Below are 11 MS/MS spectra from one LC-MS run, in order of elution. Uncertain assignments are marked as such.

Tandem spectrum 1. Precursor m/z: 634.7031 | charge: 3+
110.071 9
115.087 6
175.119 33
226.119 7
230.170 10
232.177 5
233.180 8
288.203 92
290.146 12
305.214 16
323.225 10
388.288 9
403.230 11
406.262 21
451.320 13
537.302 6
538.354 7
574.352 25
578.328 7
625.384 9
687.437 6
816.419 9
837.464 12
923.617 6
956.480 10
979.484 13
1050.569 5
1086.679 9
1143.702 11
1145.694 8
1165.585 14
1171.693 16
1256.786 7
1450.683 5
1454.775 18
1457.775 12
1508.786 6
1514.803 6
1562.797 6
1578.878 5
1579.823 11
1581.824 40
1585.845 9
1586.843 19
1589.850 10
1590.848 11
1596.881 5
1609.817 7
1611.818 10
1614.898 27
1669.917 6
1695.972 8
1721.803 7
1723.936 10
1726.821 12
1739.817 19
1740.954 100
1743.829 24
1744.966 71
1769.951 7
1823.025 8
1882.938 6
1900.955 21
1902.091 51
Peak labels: y2 (288.20), p (1902.09), y1 (175.12), b9 (1614.90), tag ion (305.21), y10 (1165.59), y8 (979.48), y3 (403.23), b5 (1143.70), b4 (1086.68), y7 (816.42), b6 (1256.79), b3 (923.62), b9-H2O (1596.88)
Candidates:
* (tmtpro)-K(tmtpro)SVYGLQN(deam)DIR: 95%
PTMs: a TMTpro tag on the N-terminus, a TMTpro tag on K1 and deamidation on N8; Residues the ladder does not order: S2-V3, Q7-N8

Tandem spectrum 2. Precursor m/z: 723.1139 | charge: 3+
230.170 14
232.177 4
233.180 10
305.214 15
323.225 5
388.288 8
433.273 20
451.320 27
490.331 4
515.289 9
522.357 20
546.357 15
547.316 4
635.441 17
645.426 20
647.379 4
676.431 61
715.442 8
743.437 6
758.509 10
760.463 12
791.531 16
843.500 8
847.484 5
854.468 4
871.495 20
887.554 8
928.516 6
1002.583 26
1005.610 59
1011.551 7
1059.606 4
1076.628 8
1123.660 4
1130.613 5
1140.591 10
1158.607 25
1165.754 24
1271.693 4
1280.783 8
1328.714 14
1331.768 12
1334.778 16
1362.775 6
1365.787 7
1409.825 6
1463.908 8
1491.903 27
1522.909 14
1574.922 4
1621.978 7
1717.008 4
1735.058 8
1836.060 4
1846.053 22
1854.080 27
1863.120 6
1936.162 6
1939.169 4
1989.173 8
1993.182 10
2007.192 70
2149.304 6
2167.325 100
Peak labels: y3 (676.43), y1 (451.32), y5 (1165.75), b1 (433.27), b3 (645.43), tag ion (305.21), b2 (546.36), b4 (758.51), b5 (887.55)
Candidates:
* (tmtpro)-QLVLENGK(tmtpro)PQK(tmtpro) picked at isotope +1: 80%

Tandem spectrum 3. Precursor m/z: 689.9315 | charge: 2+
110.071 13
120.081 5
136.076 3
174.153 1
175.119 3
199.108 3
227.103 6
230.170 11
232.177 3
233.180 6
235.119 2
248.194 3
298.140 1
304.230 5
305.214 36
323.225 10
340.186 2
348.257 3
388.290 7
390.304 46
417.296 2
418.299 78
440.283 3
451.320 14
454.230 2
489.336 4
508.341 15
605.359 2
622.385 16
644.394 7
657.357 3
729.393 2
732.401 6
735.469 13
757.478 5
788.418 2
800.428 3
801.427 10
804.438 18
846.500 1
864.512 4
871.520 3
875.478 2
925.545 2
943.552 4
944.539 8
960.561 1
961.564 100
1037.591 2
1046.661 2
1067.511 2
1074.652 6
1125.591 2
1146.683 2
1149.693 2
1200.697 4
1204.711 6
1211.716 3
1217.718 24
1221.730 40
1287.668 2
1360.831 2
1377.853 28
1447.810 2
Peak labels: y6 (961.56), b1 (418.30), a1 (390.30), tag ion (305.21), y3 (622.39), y2 (508.34), y1 (451.32), y4 (735.47), y6-NH3 (944.54), b3 (644.39), internal-PE (227.10), b4 (757.48), y5 (864.51), y6-H2O (943.55), internal-PE-CO (199.11), b5 (871.52), y3-NH3 (605.36), internal-PEL (340.19), internal-PELN (454.23), y5-H2O (846.50)
Candidates:
* (tmtpro)-IPELNGK(tmtpro): 98%
PTMs: a TMTpro tag on the N-terminus and a TMTpro tag on K7; Residues the ladder does not order: none

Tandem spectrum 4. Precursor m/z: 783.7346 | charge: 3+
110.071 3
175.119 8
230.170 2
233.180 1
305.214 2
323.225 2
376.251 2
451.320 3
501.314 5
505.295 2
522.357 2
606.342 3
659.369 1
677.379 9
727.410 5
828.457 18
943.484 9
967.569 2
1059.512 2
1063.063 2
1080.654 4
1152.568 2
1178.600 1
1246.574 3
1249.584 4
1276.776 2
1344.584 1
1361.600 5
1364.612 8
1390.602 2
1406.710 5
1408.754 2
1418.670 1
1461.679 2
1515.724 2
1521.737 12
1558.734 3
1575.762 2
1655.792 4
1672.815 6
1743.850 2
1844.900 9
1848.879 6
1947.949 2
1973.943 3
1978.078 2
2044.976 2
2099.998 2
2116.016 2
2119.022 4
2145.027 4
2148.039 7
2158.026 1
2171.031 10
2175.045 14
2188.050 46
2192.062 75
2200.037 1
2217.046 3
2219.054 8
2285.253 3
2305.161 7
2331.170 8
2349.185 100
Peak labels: p (2349.19), y7 (828.46), b12 (1521.74), y8 (943.48), y17 (1844.90), b4 (677.38), y1 (175.12), y15 (1672.82), b15 (1848.88), b11 (1406.71), y6 (727.41), y4 (501.31), y15-NH3 (1655.79), y14-NH3 (1558.73), b3 (606.34), y18 (1973.94), b2 (505.30), y16 (1743.85), y14 (1575.76), tag ion (305.21), y13-NH3 (1461.68), b1 (376.25), b16 (1947.95), b4-H2O (659.37)
Candidates:
* (tmtpro)-AETAPPPTSIDDTPEVLNR and a sodium ion in place of a proton (+21.982 Da), position not fixed by the fragments: 90%

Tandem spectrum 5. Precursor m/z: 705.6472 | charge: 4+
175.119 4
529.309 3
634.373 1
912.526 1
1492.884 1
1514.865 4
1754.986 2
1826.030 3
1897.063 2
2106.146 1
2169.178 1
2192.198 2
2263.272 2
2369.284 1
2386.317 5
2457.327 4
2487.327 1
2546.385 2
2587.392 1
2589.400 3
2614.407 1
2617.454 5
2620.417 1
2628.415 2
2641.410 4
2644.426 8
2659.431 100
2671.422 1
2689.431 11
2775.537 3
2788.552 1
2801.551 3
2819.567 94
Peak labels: none made
Candidates: unidentified

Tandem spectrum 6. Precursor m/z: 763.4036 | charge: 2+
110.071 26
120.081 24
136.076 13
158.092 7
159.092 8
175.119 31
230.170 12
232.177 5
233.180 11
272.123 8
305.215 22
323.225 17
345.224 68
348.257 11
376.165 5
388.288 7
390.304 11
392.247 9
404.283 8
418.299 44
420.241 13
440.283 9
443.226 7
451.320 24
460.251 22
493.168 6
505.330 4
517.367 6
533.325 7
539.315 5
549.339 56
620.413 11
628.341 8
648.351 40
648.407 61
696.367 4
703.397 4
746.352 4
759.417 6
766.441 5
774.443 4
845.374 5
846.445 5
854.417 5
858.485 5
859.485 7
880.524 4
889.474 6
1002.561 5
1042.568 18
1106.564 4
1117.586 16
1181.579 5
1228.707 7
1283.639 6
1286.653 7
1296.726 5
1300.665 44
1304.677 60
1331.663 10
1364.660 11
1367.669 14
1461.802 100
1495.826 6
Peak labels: y3 (345.22), y1 (175.12), y4 (460.25), tag ion (305.22), y9-CH4SO (1042.57), b7-CH4SO (1117.59), b1 (420.24), a1 (392.25), imm. W (159.09), y1-NH3 (158.09), y4-NH3 (443.23), b2 (533.33), y6 (759.42), b5-CH4SO (889.47), y7 (846.45), b7 (1181.58), b6-CH4SO (1002.56), a2 (505.33), b4-CH4SO (703.40), y9 (1106.56)
Candidates:
* (tmtpro)-DLM(ox)SWIN(deam)GIR: 99%
PTMs: a TMTpro tag on the N-terminus, oxidation on M3 and deamidation on N7; Residues the ladder does not order: W5-I6, G8-I9

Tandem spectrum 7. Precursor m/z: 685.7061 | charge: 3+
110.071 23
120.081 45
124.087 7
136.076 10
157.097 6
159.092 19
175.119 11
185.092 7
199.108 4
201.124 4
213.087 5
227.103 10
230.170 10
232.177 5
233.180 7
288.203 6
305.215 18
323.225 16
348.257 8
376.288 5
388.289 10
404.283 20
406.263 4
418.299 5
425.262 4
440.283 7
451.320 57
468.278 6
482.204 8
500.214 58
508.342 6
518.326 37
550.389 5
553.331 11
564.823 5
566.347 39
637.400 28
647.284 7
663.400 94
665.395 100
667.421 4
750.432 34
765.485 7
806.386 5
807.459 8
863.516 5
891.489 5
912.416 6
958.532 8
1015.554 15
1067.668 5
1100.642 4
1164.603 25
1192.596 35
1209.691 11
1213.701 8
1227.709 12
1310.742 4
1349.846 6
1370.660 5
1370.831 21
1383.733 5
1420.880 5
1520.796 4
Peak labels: b3 (665.40), y3 (663.40), y1 (451.32), imm. F (120.08), y2 (566.35), b2 (518.33), b8 (1192.60), y4 (750.43), a3 (637.40), a8 (1164.60), b1 (404.28), tag ion (305.22), internal-PE (227.10), internal-SP (185.09), internal-SP-CO (157.10), y5 (863.52), b5 (891.49), a1 (376.29), internal-PD (213.09), internal-LS (201.12), internal-PE-CO (199.11)
Candidates:
* (tmtpro)-VNFPEN(-nh3)GFLSPDK(tmtpro): 70%

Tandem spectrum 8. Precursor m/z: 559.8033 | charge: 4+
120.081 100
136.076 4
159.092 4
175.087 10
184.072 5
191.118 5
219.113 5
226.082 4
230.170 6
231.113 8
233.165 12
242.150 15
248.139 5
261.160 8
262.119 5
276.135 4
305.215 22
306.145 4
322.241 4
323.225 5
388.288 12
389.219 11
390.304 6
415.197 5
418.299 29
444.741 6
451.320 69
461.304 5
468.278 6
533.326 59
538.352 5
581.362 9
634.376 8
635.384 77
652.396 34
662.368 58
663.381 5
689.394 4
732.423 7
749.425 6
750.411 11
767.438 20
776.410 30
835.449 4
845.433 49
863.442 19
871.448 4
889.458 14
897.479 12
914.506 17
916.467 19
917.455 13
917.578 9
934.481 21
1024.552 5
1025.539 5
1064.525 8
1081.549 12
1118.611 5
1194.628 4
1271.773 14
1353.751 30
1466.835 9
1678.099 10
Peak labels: imm. F (120.08), y2-H2O (635.38), y1 (451.32), b2 (533.33), b3 (662.37), b5-H2O (845.43), b4 (776.41), b1 (418.30), tag ion (305.22), b6 (934.48), y3 (767.44), b6-H2O (916.47), b5 (863.44), y4 (914.51), internal-LQ (242.15), b6-NH3 (917.46), internal-FL-CO (233.17), b7 (1081.55), y4-NH3 (897.48), y3-NH3 (750.41), internal-FLQ (389.22), b7-NH3 (1064.53), a3 (634.38), internal-FL (261.16), y3-H2O (749.43), a1 (390.30), y5-NH3 (1025.54), internal-AF-CO (191.12), internal-AF (219.11), internal-QF-CO (248.14), internal-FN (262.12), internal-SAF (306.15), a5 (835.45), internal-QF (276.14), b8 (1194.63), imm. W (159.09)
Candidates:
* (tmtpro)-LDENSAFLQFNW(ox)K(tmtpro): 75%

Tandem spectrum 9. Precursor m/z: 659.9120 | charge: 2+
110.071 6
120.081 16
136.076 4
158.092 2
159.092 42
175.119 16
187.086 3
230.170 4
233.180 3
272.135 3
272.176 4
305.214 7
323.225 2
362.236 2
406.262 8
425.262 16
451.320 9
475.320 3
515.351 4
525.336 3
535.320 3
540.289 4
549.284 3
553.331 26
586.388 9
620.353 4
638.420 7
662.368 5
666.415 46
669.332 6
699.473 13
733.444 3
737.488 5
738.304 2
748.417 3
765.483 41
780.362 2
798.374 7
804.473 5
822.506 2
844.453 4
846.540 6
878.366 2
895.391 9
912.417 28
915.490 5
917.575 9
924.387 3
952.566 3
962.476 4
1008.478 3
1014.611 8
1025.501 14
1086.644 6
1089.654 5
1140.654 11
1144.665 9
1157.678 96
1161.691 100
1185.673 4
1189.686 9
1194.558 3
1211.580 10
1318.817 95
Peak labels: p (1318.82), imm. F (120.08), y1 (175.12), b4 (699.47), b3 (586.39), b6 (917.58), tag ion (305.21), b5 (846.54), y7 (804.47), b2 (515.35), y5 (620.35), y2-NH3 (272.14), y1-NH3 (158.09)
Candidates:
* (tmtpro)-PLALFALNR: 80%

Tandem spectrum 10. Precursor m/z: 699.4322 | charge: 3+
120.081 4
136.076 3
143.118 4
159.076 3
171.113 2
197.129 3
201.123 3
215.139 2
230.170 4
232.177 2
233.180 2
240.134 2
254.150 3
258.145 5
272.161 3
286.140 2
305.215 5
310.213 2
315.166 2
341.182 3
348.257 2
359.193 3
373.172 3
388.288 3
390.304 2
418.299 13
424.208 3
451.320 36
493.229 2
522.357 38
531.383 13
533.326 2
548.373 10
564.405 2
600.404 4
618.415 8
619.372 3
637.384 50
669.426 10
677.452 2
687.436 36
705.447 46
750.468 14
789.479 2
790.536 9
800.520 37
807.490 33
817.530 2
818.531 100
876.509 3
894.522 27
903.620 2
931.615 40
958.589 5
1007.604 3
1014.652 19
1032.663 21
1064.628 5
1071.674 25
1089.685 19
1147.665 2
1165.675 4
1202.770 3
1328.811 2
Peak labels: b5 (818.53), y3 (637.38), b4 (705.45), b6 (931.62), y2 (522.36), b5-H2O (800.52), b4-H2O (687.44), y1 (451.32), y5 (807.49), y6 (894.52), b8-H2O (1071.67), b7 (1032.66), b7-H2O (1014.65), b8 (1089.69), y4 (750.47), b1 (418.30), b2 (531.38), a5 (790.54), b3 (618.42), internal-GLS (258.15), y8 (1064.63), tag ion (305.22), internal-GL-CO (143.12), y9 (1165.68), b3-H2O (600.40), internal-TG (159.08), internal-SGLD (373.17), y6-H2O (876.51), internal-IT-H2O (197.13), b9 (1202.77), internal-TGLS (359.19), internal-IS (201.12), y3-H2O (619.37), internal-ITG-H2O (254.15), internal-ITG (272.16), y7 (1007.60), internal-IT (215.14), internal-GL (171.11), a6 (903.62), internal-GLS-H2O (240.13), a1 (390.30), y9-H2O (1147.67), b11-H2O (1328.81), a4 (677.45), y5-H2O (789.48), internal-GLSG (315.17), internal-GLD (286.14)
Candidates:
* (tmtpro)-IISSLITGLSGLDAK(tmtpro): 99%
PTMs: a TMTpro tag on the N-terminus and a TMTpro tag on K15; Residues the ladder does not order: none

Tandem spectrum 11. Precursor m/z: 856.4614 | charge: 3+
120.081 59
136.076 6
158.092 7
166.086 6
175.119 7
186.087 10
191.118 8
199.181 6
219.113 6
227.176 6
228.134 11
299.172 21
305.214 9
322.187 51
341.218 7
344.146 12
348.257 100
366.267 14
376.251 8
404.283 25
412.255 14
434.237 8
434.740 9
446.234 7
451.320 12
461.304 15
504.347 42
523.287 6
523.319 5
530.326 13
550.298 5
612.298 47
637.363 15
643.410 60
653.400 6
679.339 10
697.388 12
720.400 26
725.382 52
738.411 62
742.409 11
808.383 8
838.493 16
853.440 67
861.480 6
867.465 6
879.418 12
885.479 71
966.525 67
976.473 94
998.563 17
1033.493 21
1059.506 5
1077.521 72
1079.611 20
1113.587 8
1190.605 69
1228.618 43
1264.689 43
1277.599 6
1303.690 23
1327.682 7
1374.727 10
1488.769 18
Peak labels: y8 (976.47), y9 (1077.52), y10 (1190.61), b5 (853.44), b6 (966.53), imm. F (120.08), b4 (725.38), y2 (322.19), b3 (612.30), b9 (1264.69), b1 (404.28), y11 (1303.69), internal-INA (299.17), b7 (1079.61), y13 (1488.77), b2 (461.30), internal-LINA (412.26), a4 (697.39), y7 (879.42), internal-IN (228.13), y12 (1374.73), internal-NA (186.09), y5 (679.34), tag ion (305.21), y6 (808.38), y1 (175.12), internal-LIN (341.22), y1-NH3 (158.09), internal-LI-CO (199.18), internal-LI (227.18), y3++ (219.11), y9-H2O (1059.51), y4 (550.30)
Candidates:
* (tmtpro)-VGC(triox)LQLINALITPAEELDFR: 90%
PTMs: a TMTpro tag on the N-terminus and trioxidation on C3; Residues the ladder does not order: none

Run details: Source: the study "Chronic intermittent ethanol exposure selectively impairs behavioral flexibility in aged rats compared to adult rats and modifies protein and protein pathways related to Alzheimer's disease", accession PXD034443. The sample was taken from Rattus norvegicus. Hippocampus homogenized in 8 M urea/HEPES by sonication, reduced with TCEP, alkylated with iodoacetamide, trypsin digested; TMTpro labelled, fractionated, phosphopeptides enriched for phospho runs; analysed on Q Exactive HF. Experimental condition: material: hippocampus; time: aged (70 weeks old at start); tmt mix: ethanol gavage and water gavage rats; fraction: 8. Digested with trypsin. Instrument | Q Exactive HF.